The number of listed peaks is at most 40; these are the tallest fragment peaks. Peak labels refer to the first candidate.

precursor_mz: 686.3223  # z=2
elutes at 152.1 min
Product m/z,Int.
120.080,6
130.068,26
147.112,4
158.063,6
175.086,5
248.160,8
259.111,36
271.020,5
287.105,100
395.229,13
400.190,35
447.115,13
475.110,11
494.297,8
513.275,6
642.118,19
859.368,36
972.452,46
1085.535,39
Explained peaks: 287.105 b2; 972.452 y8; 1085.535 y9; 859.368 y7; 259.111 a2; 400.190 b3; 130.068 a1; 395.229 y3; 248.160 y2; 494.297 y4; 513.275 b4; 158.063 b1; 120.080 imm. F; 147.112 y1
Sequences that fit:
1) (+26.02)-MEILC(+45.99)TDVFTK	moderate, 80%
Observed mass: 1370.630 Da

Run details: The sample was taken from Heligmosomoides polygyrus bakeri. Recorded for this sample: material: excretory-secretory products; time: L4 stage (6 days post infection). Protein digestion was performed with trypsin. The measurements were made on LTQ Orbitrap Elite.